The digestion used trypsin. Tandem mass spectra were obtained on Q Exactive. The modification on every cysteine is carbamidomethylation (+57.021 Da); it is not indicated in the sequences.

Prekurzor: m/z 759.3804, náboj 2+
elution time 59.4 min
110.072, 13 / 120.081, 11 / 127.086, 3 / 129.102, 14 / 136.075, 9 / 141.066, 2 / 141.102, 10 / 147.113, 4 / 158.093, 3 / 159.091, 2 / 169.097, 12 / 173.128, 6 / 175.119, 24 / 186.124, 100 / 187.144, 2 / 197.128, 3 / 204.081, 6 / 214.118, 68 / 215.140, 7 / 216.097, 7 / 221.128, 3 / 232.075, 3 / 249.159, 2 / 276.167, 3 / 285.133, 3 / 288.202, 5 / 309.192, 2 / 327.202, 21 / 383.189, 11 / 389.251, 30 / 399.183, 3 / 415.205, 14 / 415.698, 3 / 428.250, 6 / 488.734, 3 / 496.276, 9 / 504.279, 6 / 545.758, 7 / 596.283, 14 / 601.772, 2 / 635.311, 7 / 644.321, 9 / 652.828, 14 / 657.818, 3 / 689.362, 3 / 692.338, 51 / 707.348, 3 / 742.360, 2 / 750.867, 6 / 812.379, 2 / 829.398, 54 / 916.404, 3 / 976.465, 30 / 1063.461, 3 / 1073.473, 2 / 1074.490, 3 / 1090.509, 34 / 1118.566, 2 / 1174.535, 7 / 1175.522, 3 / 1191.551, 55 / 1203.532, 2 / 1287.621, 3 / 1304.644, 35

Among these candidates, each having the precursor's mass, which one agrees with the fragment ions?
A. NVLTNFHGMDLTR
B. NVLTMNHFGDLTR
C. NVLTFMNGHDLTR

The answer is A. Matched b and y fragment ions: 20 for A, 13 for B and 13 for C.

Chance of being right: 99%
Ion assignments:
y1: 175.119
y2: 276.167
y3: 389.251
y4: 504.279
y5: 635.311
y6: 692.338
y7: 829.398
y7^2: 415.205
y8: 976.465
y8^2: 488.734
y9: 1090.509
y9^2: 545.758
y10: 1191.551
y10^2: 596.283
y11: 1304.644
y11^2: 652.828
b2: 214.118
b3: 327.202
b4: 428.250
b6: 689.362
y1-NH3: 158.093
y7-NH3: 812.379
y9-NH3: 1073.473
y10-NH3: 1174.535
y11-NH3: 1287.621
b3-H2O: 309.192
a2: 186.124
prec-NH3^2: 750.867
int(LT-CO): 187.144
int(LT-H2O): 197.128
int(LT): 215.140
int(TN): 216.097
int(FH): 285.133
Imm-H: 110.072
Imm-F: 120.081